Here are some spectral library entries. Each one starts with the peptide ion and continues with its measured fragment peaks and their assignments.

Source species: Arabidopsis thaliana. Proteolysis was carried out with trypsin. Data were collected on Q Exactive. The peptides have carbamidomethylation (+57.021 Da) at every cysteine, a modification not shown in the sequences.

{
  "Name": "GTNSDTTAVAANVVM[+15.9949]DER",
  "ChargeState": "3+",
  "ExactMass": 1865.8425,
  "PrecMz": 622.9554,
  "ions": [[304.162, 47, "y2"], [419.187, 12, "y3"], [502.236, 17, "y9-17^2"], [566.224, 48, "y4"], [572.238, 8], [590.239, 10], [601.295, 61, "y5-64"], [642.244, 5], [665.294, 100, "y5"], [677.277, 6, "b7"], [700.359, 17], [713.279, 18], [715.326, 6], [730.300, 32, "b8-18"], [748.316, 22, "b8"], [764.366, 32, "y6"], [774.341, 11], [814.408, 46, "y7-64"], [829.368, 16, "b9-18"], [847.383, 12, "b9"], [868.406, 7], [878.404, 46, "y7"], [885.440, 34, "y8-64"], [889.374, 11], [900.416, 8, "b10-18"], [932.415, 8, "y8-17"], [949.445, 35, "y8"], [956.480, 32, "y9-64"], [1003.452, 11, "y9-17"], [1020.486, 45, "y9"], [1055.554, 9, "y10-64"], [1120.566, 20]]
}
P(correct): 0.99